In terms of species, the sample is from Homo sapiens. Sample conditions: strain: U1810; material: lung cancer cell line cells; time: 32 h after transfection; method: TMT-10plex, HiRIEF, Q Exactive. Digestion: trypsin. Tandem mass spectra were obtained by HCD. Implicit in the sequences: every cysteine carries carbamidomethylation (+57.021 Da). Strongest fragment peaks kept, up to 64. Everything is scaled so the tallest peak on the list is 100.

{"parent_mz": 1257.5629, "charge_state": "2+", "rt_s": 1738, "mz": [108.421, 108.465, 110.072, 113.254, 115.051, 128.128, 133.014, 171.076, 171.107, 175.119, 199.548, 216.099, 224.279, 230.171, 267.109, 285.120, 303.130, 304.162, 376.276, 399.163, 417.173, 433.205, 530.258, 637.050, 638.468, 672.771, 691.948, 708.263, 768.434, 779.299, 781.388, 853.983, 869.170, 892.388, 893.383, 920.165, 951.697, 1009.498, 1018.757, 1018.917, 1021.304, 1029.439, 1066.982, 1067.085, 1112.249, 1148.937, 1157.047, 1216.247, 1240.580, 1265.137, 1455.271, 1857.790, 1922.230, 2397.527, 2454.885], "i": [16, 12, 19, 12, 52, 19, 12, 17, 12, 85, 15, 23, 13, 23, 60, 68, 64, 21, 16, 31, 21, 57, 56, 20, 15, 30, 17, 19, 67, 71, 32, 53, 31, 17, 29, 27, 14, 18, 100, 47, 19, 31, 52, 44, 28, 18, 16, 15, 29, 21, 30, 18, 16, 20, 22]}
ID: (+43.01)-ASTNIQDTEGNTPLHLACDEER
Match probability: 0.99
Chemical formula: C100H160N32O42S
Calculated mass: 2513.1089 Da
Mass error: +0.9 ppm
Explained intensity: 36%
Bond coverage: 11 of 21
Source protein: 26S proteasome non-ATPase regulatory subunit 10 (PSMD10, O75832)
Location: 163-184
Taxon: Homo sapiens
Assigned peaks: immonium H = 110.072 | b1 = 115.051 | y1 = 175.119 | b3-18 = 285.120 | b3 = 303.130 | y2 = 304.162 | b4-18 = 399.163 | b4 = 417.173 | y3 = 433.205 | b5 = 530.258 | y5 = 708.263 | y6 = 779.299 | y7 = 892.388 | y8 = 1029.439